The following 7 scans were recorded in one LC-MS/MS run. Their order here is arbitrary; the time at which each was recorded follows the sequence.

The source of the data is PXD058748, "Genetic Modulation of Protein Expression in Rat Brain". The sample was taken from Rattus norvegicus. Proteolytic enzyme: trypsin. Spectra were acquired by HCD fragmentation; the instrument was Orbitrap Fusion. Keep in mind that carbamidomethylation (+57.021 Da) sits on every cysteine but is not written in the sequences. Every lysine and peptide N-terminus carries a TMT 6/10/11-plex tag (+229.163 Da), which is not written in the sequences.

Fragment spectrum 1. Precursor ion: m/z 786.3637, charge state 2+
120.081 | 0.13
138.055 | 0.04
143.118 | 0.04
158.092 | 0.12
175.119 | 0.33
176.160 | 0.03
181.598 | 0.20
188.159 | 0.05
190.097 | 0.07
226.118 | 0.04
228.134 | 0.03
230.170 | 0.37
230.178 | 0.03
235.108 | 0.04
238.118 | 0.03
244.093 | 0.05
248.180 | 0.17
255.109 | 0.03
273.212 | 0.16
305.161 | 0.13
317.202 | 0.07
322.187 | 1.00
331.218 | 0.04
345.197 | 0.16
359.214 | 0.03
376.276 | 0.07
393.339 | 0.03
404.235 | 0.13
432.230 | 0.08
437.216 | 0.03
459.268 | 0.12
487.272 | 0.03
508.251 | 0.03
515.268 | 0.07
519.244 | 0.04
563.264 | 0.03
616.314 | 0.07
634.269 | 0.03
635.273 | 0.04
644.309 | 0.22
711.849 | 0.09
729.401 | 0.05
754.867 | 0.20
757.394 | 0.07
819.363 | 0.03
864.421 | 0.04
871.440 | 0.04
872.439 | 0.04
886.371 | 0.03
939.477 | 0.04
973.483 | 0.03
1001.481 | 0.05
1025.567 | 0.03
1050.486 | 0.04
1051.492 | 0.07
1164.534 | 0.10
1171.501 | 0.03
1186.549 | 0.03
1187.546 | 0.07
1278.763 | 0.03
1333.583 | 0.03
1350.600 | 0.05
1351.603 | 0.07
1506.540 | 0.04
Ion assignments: y1 = 175.119 | y2 = 322.187 | y3 = 437.216 | y4 = 508.251 | y7 = 864.421 | b1 = 345.197 | b2 = 432.230 | y1-NH3 = 158.092 | y2-NH3 = 305.161 | b3-CH4SO = 515.268 | b4-CH4SO = 644.309 | b5-CH4SO = 757.394 | b6-CH4SO = 871.440 | b9-CH4SO = 1186.549 | a1 = 317.202 | a2 = 404.235 | F immonium = 120.081 | whole tag = 230.170
Matches:
- DSM(ox)EINEADFR 0.99
RT: 26.5 min

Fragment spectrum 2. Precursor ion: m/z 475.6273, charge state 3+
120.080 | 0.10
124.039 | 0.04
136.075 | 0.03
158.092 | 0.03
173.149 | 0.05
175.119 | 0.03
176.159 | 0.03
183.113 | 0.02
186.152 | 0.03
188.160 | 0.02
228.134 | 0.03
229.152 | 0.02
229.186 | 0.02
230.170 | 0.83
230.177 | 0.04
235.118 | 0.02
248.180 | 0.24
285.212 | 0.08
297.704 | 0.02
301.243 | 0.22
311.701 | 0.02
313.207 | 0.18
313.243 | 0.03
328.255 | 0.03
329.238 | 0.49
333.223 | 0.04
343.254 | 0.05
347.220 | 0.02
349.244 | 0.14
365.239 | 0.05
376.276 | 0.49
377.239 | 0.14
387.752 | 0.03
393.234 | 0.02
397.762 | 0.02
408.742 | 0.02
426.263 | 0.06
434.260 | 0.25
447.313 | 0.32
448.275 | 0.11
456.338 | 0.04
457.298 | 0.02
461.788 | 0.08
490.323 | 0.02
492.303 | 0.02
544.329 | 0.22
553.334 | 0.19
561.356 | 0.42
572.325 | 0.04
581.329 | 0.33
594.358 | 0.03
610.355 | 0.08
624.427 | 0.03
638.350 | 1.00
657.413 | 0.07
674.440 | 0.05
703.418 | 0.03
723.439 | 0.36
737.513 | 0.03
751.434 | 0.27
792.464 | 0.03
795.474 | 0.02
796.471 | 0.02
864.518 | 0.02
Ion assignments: y1 = 376.276 | y2 = 447.313 | y3 = 561.356 | y4 = 674.440 | b1 = 377.239 | b2 = 434.260 | b3 = 581.329 | b4 = 638.350 | b5 = 751.434 | b6 = 864.518 | y3-NH3 = 544.329 | y4-NH3 = 657.413 | a1 = 349.244 | a3 = 553.334 | a4 = 610.355 | a5 = 723.439 | internal LN = 228.134 | F immonium = 120.080 | whole tag = 230.170
Matches:
- FGFGLLNAK 0.99
RT: 50.7 min

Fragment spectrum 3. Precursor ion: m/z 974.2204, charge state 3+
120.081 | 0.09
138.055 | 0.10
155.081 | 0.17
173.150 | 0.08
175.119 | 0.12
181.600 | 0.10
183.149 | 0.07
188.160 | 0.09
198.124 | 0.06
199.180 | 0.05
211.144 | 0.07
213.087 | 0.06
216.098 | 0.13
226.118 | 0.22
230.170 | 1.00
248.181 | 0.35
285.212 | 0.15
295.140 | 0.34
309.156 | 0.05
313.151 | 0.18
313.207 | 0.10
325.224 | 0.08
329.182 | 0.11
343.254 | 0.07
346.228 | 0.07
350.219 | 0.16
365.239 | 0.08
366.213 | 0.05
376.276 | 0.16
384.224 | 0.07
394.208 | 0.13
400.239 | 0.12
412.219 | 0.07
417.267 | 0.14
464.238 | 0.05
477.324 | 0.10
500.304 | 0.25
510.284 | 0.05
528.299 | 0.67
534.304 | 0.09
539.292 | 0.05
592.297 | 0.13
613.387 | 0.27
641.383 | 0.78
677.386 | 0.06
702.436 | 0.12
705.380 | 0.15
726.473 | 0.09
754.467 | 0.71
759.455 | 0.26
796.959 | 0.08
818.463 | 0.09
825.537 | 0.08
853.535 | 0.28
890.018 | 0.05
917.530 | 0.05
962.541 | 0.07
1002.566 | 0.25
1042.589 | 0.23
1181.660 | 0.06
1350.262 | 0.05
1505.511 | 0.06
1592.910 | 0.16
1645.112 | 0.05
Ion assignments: y1 = 376.276 | y2 = 477.324 | y4 = 702.436 | y5 = 759.455 | y7 = 1042.589 | y12 = 1592.910 | y12^2+ = 796.959 | y14^2+ = 890.018 | y17^2+ = 1002.566 | b2 = 464.238 | b3 = 592.297 | b4 = 705.380 | b5 = 818.463 | b6 = 917.530 | y8-NH3 = 1181.660 | b2-CH4SO = 400.239 | b3-CH4SO = 528.299 | b4-CH4SO = 641.383 | b5-CH4SO = 754.467 | b6-CH4SO = 853.535 | a4 = 677.386 | whole tag = 230.170
Matches:
- M(ox)SQLLVPGASVPSPLRPWGPQTK 0.99
RT: 46.5 min

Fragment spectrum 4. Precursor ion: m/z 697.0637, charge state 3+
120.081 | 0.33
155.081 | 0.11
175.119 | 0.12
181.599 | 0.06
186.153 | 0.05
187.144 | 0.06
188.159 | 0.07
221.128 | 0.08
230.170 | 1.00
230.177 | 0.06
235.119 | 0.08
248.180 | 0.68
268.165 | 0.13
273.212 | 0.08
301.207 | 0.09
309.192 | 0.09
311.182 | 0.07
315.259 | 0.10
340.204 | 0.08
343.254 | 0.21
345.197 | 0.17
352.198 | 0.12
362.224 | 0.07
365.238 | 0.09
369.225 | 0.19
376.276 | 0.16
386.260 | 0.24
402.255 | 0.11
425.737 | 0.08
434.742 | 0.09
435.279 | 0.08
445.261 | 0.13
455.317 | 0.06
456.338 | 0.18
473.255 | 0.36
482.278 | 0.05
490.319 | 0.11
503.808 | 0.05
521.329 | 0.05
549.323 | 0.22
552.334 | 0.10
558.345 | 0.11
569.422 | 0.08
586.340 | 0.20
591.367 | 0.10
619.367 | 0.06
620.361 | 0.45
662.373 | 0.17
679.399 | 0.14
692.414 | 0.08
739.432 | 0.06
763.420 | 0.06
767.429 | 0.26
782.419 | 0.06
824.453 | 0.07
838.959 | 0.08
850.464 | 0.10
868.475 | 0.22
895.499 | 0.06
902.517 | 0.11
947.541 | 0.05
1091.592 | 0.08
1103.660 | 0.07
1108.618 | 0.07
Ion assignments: y1 = 175.119 | y3 = 369.225 | y6 = 679.399 | y6^2+ = 340.204 | y11 = 1108.618 | b1 = 301.207 | b2 = 402.255 | b3 = 549.323 | b4 = 620.361 | b5 = 767.429 | b6 = 868.475 | y3-NH3 = 352.198 | y6-NH3 = 662.373 | y7-NH3 = 763.420 | y9-NH3 = 947.541 | y11-NH3 = 1091.592 | b6-H2O = 850.464 | a1 = 273.212 | a3 = 521.329 | a5 = 739.432 | internal PGR = 311.182 | F immonium = 120.081 | whole tag = 230.170
Matches:
- ATFAFTLGSALTPGRPPR 0.99
RT: 46.5 min

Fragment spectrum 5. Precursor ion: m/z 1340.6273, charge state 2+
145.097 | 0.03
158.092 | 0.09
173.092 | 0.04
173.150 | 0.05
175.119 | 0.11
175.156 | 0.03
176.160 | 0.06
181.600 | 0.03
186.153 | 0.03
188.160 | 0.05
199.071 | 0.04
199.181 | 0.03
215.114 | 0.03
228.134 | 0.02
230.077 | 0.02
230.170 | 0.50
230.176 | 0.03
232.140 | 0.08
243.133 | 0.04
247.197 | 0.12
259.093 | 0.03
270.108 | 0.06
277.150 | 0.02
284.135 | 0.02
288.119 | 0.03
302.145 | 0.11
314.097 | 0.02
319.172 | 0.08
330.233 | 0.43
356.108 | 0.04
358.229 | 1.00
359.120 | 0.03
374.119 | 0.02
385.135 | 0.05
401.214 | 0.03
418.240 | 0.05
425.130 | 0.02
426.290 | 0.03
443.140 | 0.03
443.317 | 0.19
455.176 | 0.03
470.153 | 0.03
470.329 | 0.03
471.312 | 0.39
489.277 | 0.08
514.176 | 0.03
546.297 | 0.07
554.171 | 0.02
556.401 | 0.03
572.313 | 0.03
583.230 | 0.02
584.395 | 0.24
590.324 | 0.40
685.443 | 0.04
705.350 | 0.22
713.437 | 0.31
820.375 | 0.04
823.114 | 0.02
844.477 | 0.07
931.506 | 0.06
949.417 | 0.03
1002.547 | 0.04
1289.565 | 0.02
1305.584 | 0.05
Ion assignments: y1 = 175.119 | y2 = 232.140 | y3 = 319.172 | y4 = 418.240 | y5 = 489.277 | y6 = 590.324 | y7 = 705.350 | y8 = 820.375 | y9 = 949.417 | y12 = 1305.584 | b1 = 358.229 | b2 = 471.312 | b3 = 584.395 | b4 = 713.437 | b5 = 844.477 | b6 = 931.506 | b7 = 1002.547 | y1-NH3 = 158.092 | y2-NH3 = 215.114 | y3-NH3 = 302.145 | y4-NH3 = 401.214 | y6-H2O = 572.313 | a1 = 330.233 | a2 = 443.317 | a3 = 556.401 | a4 = 685.443 | internal TA-CO = 145.097 | internal TA = 173.092 | internal NL = 228.134 | internal DN = 230.077 | internal LE = 243.133 | internal EE = 259.093 | internal SAE-H2O = 270.108 | internal SAE = 288.119 | internal EED-H2O = 356.108 | internal EDN = 359.120 | internal EED = 374.119 | whole tag = 230.170
Matches:
- QILEMSAEEDNLEEDDTAVSGR 0.99
RT: 44.5 min

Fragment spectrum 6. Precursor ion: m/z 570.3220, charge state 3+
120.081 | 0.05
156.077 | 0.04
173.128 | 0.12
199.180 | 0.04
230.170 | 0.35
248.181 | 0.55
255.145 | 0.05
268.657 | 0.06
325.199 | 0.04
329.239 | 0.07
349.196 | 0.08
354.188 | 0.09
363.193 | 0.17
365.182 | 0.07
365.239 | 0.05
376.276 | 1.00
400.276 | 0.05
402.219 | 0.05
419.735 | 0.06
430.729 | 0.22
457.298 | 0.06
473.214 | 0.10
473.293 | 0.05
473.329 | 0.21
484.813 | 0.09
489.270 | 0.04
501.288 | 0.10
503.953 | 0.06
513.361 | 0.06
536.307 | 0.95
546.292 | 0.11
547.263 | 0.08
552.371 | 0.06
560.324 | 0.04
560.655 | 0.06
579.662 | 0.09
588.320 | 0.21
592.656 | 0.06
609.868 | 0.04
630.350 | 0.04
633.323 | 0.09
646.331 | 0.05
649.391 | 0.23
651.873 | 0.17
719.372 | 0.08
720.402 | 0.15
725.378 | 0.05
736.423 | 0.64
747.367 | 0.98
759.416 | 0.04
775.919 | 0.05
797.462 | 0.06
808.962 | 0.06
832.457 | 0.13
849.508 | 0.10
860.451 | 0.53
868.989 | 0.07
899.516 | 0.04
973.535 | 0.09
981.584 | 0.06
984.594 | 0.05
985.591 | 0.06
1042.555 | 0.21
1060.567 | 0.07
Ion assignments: y1 = 376.276 | y2 = 536.307 | y2^2+ = 268.657 | y3 = 649.391 | y3^2+ = 325.199 | y4 = 736.423 | y5 = 849.508 | b1 = 329.239 | b2 = 489.270 | b3 = 546.292 | b4 = 633.323 | b5 = 747.367 | b6 = 860.451 | b7 = 973.535 | b8 = 1060.567 | b8-H2O = 1042.555 | a5 = 719.372 | a6 = 832.457 | whole tag = 230.170
Matches:
- VCGSNLLSICK 0.99
RT: 39.7 min

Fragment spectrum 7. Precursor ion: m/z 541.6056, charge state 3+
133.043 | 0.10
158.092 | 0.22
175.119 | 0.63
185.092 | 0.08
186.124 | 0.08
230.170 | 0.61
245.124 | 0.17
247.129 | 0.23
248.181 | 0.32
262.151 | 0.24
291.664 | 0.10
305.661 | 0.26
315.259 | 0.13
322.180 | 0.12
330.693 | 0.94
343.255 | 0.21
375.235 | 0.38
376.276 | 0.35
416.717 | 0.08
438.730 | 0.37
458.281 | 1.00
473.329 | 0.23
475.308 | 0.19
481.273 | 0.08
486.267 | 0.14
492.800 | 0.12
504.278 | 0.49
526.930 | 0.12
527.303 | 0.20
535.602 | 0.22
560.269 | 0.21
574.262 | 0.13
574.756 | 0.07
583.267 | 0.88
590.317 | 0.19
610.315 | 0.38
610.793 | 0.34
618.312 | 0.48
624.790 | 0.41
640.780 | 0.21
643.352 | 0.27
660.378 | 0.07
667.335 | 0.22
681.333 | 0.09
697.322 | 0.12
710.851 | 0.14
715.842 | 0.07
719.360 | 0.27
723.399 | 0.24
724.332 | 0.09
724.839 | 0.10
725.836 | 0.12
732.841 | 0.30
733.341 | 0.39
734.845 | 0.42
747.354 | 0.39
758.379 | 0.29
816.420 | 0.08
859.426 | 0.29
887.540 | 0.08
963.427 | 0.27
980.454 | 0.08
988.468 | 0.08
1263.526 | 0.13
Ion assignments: y1 = 175.119 | y2 = 262.151 | y3 = 375.235 | y4 = 504.278 | y5 = 660.378 | y5^2+ = 330.693 | y7^2+ = 438.730 | y9^2+ = 583.267 | y10^2+ = 640.780 | b1 = 343.255 | b2 = 458.281 | b3 = 618.312 | b4 = 747.354 | b6 = 963.427 | b7^2+ = 560.269 | b8^2+ = 624.790 | b9^2+ = 681.333 | y1-NH3 = 158.092 | y2-NH3 = 245.124 | y4-H2O = 486.267 | y5-NH3 = 643.352 | y5-NH3^2+ = 322.180 | y6-NH3 = 758.379 | y7-NH3 = 859.426 | y8-NH3 = 988.468 | y9-H2O^2+ = 574.262 | y9-NH3^2+ = 574.756 | y10-NH3 = 1263.526 | b10-H2O^2+ = 715.842 | a1 = 315.259 | a3 = 590.317 | a4 = 719.360 | parent-H2O^3+ = 535.602 | C(cam) immonium = 133.043 | whole tag = 230.170
Matches:
- LDCETDREISR 0.99
RT: 18.6 min